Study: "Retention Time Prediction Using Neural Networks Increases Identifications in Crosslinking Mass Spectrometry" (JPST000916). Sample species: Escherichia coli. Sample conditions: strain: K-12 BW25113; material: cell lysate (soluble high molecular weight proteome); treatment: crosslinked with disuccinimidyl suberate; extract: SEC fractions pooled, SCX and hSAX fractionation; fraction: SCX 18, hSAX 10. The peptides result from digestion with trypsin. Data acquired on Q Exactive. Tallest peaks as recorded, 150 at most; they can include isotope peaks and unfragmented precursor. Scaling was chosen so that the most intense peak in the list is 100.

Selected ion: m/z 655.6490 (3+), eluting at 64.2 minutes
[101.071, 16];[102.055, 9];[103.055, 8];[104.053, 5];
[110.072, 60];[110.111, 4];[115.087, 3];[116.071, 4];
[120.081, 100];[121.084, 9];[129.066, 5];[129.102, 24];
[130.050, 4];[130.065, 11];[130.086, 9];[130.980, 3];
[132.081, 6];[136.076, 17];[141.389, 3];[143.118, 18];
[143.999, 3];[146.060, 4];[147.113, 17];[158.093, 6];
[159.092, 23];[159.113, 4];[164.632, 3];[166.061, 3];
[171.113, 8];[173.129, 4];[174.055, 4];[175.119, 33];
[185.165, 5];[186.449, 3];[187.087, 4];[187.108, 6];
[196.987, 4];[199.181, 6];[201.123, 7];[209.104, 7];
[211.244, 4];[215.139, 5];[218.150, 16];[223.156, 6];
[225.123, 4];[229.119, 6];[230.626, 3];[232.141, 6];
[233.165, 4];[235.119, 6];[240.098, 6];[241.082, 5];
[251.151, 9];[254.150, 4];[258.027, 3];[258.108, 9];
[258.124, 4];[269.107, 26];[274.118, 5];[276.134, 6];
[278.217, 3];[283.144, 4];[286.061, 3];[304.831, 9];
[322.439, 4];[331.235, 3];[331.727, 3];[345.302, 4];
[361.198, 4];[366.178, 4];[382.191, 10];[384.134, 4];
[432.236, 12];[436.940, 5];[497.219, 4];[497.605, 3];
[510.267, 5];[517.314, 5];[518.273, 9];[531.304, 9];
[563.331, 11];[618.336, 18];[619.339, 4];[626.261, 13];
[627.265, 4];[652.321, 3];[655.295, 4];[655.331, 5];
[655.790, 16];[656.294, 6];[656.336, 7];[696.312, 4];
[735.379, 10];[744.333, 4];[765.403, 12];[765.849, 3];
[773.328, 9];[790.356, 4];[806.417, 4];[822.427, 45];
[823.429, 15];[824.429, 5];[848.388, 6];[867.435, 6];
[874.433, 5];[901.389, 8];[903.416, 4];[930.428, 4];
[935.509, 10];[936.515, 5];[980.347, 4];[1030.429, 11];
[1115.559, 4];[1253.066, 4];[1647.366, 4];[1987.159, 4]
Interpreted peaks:
immonium Q 101.071
immonium E 102.055
immonium M 104.053
immonium H 110.072
immonium F 120.081
immonium F isotope 121.084
LG-CO internal 143.118
y1-NH3 158.093
immonium W 159.092
SV-CO internal 159.113
LG internal 171.113
y1 175.119
SV internal 187.108
ID-CO internal 201.123
HI-CO internal 223.156
ID internal 229.119
QE-H2O internal 240.098
HI internal 251.151
QE internal 258.108
AW internal 258.124
b2 269.107
FQ internal 276.134
y2 361.198
HID internal 366.178
b3 382.191
y3 432.236
b4 497.219
y4 531.304
y5 618.336
y5 isotope 619.339
b5 626.261
b5 isotope 627.265
y6 765.403
b6 773.328
y7 822.427
y7 isotope 823.429
y7 2nd isotope 824.429
b7 901.389
y8 935.509
y8 isotope 936.515
b8 1030.429
Proposed peptides:
1) MHIDEFQELGFSVAWR 0.99
Modified residues: none
Calculated mass: 1963.9251 Da
Mass error: +0.1 ppm
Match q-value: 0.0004
Source protein: Uncharacterized protein YggL (yggL, P38521)
Precursor neutral mass: 1963.925 Da
Order not shown by the fragments: M1-H2